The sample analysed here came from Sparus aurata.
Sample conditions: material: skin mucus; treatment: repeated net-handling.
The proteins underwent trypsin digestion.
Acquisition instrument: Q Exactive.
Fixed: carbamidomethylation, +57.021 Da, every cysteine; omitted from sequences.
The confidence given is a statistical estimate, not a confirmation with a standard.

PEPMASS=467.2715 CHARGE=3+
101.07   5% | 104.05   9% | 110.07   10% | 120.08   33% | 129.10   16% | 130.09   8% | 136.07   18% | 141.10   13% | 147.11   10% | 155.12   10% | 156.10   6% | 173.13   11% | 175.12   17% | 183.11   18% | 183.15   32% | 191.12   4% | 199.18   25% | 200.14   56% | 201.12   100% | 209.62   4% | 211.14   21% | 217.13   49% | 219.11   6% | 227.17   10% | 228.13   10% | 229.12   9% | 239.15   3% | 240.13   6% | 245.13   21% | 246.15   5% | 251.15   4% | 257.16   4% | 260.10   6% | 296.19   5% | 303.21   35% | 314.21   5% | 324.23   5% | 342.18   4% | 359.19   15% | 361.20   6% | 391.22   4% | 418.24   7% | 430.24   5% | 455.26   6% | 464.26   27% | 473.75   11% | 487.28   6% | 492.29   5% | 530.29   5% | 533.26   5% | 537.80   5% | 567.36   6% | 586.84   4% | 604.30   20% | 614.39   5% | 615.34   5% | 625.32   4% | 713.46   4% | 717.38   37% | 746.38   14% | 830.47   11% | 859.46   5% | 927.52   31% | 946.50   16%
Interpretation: NILLSLMQKPDK, 99%
PTMs: none
Intensity explained: 24%
Source protein: Calpain-1 catalytic subunit-like (LOC115565931, A0A671WT99)
Location: 402-413
Protein's organism: Sparus aurata
Neutral mass: 1398.793 Da
Stretches of unproven order: N1-I2, P10-D11
Annotated peaks: 147.11 -> y1 +K | 359.19 -> y3 +PD | 487.28 -> y4 +K | 615.34 -> y5 +Q | 746.38 -> y6 +M | 859.46 -> y7 +L | 430.24 -> y7^2+ | 946.50 -> y8 +S | 473.75 -> y8^2+ | 530.29 -> y9^2+ +L | 586.84 -> y10^2+ +L | 228.13 -> b2 +NI | 129.10 -> y1-H2O | 130.09 -> y1-NH3 | 200.14 -> a2 | 296.19 -> internal-LLS-H2O | 314.21 -> internal-LLS | 101.07 -> Q immonium | 104.05 -> M immonium
Probably co-isolated: DLPFPIIADDKR, 3+, precursor 467.26. Ions: 175.12 -> y1 | 229.12 -> b2 | 303.21 -> y2 | 418.24 -> y3 | 533.26 -> y4 | 604.30 -> y5 | 717.38 -> y6 | 830.47 -> y7 | 927.52 -> y8